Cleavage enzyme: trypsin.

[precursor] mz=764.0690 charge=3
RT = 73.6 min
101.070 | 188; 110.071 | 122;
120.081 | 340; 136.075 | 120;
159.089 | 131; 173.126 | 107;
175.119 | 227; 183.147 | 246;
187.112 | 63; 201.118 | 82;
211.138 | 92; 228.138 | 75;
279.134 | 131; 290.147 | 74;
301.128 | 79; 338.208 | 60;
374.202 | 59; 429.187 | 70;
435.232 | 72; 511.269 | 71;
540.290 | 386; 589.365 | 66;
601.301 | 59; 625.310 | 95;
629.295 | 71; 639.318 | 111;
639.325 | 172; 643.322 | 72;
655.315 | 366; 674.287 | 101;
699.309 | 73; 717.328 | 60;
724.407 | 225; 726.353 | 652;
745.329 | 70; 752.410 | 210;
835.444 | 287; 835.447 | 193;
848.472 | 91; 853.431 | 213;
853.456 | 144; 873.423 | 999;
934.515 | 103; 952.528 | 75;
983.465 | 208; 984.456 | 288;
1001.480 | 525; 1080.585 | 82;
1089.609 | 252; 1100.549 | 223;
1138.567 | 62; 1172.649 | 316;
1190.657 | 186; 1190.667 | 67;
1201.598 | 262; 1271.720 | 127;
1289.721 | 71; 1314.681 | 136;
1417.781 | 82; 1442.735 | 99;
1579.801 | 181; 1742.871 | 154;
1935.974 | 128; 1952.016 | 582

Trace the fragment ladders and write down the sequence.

Neutral mass 2289.185 Da (precursor m/z 764.0690, 3+).

y ladder (C-terminus first), start = water + proton (19.018):
y1 175.119: +156.101 = R
y2 290.147: +115.028 = D
y4 540.290: +250.143 = a gap that fits H + L/I (order open)
y5 655.315: +115.025 = D
y6 726.353: +71.038 = A
y7 873.423: +147.070 = F
y8 1001.480: +128.057 = Q
y9 1100.549: +99.069 = V
y10 1201.598: +101.049 = T
y11 1314.681: +113.083 = L/I
y12 1442.735: +128.054 = Q
y13 1579.801: +137.066 = H
y14 1742.871: +163.070 = Y
Remaining mass between the last y ion and MH+: 547.32 = residues not identified by this step

The b ions, taken from the N-terminus, build up from a proton (1.007):
b(n) 338.208: +337.201 = residues not identified by this step
b(n) 848.472: +510.264 = residues not identified by this step
b(n) 1089.609: +241.137 = a gap that fits L/I + Q (order open)
b(n) 1190.657: +101.048 = T
b(n) 1289.721: +99.064 = V
b(n) 1417.781: +128.060 = Q

The complement of y 1742.871 lies 210.12 from b 338.208: a gap that fits L/I + P (order open)

Sequence with mass gaps: {337.201}{210.12}YHQLTVQFAD{250.143}DR. Any L could be I.

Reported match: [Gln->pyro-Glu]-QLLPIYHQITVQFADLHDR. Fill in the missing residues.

The gap of 337.201 is [Gln->pyro-Glu]-QLL, calculated 337.200.
The gap of 210.12 is PI, calculated 210.137.
The gap of 250.143 is LH, calculated 250.143.
The peptide's calculated mass is 2289.191 Da.

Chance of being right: 0.99
Identified fragments: 873.423 = y_7+ | 726.353 = y_6+ | 1001.480 = y_8+ | 540.290 = y_4+ | 655.315 = y_5+ | 120.081 = imm(F) | 1172.649 = b_10-H2O+ | 984.456 = y_8-NH3+ | 1201.598 = y_10+ | 1089.609 = b_9+ | 175.119 = y_1+ | 1100.549 = y_9+ | 752.410 = int. PIYHQI | 983.465 = y_8-H2O+ | 101.070 = imm(Q) | 1190.657 = b_10+ | 1579.801 = y_13+ | 639.325 = int. PIYHQ | 1742.871 = y_14+ | 1314.681 = y_11+ | 1935.974 = y_16-NH3+ | 1271.720 = b_11-H2O+ | 110.071 = imm(H) | 136.075 = imm(Y) | 1442.735 = y_12+ | 848.472 = b_7+ | 1417.781 = b_12+ | 301.128 = int. YH | 290.147 = y_2+ | 1289.721 = b_11+ | 511.269 = int. PIYH | 429.187 = int. YHQ | 338.208 = b_3+ | 601.301 = y_10++